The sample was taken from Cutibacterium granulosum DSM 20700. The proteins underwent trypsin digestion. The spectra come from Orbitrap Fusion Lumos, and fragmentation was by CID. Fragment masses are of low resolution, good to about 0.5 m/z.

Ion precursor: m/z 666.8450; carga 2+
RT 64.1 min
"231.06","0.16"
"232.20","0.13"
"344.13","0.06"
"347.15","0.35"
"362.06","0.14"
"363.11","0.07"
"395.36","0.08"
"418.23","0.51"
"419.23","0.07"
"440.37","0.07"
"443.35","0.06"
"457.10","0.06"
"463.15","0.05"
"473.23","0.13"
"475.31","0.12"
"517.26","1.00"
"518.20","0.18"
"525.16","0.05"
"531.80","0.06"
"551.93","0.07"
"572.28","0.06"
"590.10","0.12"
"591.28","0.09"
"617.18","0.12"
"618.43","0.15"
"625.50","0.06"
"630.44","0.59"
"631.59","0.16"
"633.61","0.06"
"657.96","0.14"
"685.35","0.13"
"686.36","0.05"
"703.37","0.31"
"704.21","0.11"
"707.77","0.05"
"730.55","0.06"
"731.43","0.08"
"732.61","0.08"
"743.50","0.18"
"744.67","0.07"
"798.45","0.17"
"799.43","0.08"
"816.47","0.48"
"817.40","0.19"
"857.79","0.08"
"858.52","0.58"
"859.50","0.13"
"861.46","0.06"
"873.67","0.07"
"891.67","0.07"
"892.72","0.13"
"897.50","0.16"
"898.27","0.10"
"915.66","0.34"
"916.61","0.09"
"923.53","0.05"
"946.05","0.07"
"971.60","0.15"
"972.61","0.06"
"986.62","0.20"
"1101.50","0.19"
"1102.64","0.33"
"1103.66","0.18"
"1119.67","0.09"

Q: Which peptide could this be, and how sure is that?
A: TEMLDLIVADGR
Assignment confidence: 0.99

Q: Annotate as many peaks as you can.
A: 231.06: b2, 232.20: y2, 344.13: b3-H2O, 347.15: y3, 362.06: b3, 418.23: y4, 419.23: y4 isotope, 475.31: b4, 517.26: y5, 518.20: y5 isotope, 551.93: y10++, 572.28: b5-H2O, 630.44: y6, 631.59: y6 isotope, 657.96: p-H2O++, 685.35: b6-H2O, 703.37: b6, 704.21: b6 isotope, 743.50: y7, 744.67: y7 isotope, 798.45: b7-H2O, 799.43: b7-H2O isotope, 816.47: b7, 817.40: b7 isotope, 858.52: y8, 859.50: y8 isotope, 897.50: b8-H2O, 915.66: b8, 916.61: b8 isotope, 971.60: y9, 972.61: y9 isotope, 986.62: b9, 1101.50: b10, 1102.64: y10, 1103.66: y10 isotope